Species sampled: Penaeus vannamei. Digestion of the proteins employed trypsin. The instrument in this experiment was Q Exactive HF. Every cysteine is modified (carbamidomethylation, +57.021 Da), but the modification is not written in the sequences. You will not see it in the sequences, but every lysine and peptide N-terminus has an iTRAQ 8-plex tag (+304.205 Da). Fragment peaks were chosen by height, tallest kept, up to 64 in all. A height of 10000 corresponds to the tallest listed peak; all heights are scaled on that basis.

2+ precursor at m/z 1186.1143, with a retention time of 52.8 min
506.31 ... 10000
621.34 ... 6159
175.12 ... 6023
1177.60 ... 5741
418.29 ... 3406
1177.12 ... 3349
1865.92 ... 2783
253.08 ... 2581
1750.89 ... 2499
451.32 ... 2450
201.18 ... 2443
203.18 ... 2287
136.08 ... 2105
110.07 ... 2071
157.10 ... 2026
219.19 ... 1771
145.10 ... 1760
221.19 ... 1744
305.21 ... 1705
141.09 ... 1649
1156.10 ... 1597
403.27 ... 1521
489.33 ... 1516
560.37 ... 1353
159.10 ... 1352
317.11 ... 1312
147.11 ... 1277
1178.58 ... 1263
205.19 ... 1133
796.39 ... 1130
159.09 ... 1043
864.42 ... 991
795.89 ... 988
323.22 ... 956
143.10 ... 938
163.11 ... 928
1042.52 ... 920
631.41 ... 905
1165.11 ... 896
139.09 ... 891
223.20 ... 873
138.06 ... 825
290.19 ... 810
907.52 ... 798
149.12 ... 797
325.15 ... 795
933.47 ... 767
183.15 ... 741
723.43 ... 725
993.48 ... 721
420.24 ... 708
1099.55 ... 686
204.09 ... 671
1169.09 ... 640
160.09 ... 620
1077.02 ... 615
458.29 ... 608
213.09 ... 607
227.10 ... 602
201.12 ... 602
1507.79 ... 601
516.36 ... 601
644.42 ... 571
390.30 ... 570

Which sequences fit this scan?
LAAAFEVSREEQDDFALR - almost certain

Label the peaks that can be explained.
- 175.12: y1
- 390.30: a1
- 418.29: b1
- 489.33: b2
- 506.31: y4
- 560.37: b3
- 621.34: y5
- 631.41: b4
- 864.42: y7
- 907.52: b6
- 933.47: b14^2
- 993.48: y8
- 1042.52: b16^2
- 1177.12: parent-H2O^2
- 1177.60: parent-NH3^2
- 1507.79: b11
- 1750.89: b13
- 1865.92: b14

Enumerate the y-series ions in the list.
y1, y4, y5, y7 and y8.

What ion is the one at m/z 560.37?
At m/z 560.37: b3, corresponding to the first 3 residues (LAA), charge 1+.

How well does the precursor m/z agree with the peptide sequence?
Compared with the calculated m/z (1186.1134), the error amounts to +0.8 ppm.